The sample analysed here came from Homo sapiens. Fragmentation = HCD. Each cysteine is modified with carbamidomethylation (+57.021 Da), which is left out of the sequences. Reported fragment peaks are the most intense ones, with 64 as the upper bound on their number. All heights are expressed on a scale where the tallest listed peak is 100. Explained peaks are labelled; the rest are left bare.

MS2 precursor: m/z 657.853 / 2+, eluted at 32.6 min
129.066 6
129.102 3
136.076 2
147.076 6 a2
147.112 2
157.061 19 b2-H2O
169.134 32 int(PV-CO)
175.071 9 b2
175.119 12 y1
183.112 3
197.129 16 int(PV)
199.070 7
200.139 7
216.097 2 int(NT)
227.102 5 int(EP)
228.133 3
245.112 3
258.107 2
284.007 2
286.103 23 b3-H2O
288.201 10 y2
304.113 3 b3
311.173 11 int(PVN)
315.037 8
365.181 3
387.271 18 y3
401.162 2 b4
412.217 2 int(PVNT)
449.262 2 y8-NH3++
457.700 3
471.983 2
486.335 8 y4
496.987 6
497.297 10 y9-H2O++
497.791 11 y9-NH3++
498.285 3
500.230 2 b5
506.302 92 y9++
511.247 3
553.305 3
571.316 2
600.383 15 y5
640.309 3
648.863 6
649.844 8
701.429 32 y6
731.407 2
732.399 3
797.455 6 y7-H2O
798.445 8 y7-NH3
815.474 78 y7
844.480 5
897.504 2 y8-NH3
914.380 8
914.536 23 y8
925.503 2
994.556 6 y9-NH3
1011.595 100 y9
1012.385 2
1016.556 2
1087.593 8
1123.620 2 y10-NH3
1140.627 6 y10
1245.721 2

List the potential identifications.
* SSEPVNTNVVLR: 99%

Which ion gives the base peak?
m/z 1011.595 is due to y9, that is, the last 9 residues (PVNTNVVLR), charge 1+.

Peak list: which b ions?
b2, b3, b4 and b5.